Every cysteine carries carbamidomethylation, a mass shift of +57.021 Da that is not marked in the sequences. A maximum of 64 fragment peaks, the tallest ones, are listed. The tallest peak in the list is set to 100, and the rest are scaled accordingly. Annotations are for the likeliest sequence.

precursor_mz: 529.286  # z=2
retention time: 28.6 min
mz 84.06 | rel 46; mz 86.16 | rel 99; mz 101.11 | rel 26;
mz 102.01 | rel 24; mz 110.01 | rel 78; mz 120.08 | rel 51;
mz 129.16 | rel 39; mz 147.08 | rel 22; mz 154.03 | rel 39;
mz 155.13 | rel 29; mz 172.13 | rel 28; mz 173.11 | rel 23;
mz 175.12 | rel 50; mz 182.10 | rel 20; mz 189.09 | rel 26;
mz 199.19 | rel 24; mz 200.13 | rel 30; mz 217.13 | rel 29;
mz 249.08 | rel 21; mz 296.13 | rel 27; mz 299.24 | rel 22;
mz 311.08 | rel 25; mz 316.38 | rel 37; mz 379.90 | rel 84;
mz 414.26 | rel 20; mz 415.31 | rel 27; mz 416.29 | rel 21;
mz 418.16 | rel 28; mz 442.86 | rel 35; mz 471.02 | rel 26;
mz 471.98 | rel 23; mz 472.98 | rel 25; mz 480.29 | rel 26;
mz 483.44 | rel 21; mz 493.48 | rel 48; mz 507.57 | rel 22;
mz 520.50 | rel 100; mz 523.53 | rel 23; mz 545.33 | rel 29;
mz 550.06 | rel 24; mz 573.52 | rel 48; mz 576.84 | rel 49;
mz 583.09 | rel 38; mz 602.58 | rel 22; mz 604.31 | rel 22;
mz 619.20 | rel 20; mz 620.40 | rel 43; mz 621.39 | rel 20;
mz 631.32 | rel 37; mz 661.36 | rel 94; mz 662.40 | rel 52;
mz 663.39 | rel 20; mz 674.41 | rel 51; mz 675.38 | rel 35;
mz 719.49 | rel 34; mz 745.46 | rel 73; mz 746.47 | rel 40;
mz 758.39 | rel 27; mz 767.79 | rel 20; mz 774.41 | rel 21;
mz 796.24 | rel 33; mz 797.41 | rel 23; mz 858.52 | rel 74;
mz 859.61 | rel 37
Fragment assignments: y1 +R 175.12, y4 +ELQ 545.33, y5 +E 674.41, y6 +A 745.46, y7 +L 858.52, b2 +QA 200.13, b2-H2O 182.10, b3-NH3 296.13, a1 101.11, a2 172.13, prec-H2O^2 520.50, imm L/I 86.16, y6 M+1 746.47, y7 M+1 859.61
Plausible peptides:
#1 QALAEELQR (99%)
Explained intensity: 29%
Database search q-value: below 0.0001
Protein match: Centrosome-associated protein CEP250 (CEP250, S8GH32)
Residues the ladder does not order: Q1-A2, E6-Q8

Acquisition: This one is from Toxoplasma gondii. Proteins were subjected to digestion with trypsin. Tandem mass spectra were obtained on Orbitrap Eclipse. Fragments were measured at unit resolution, so match them within 0.5 m/z.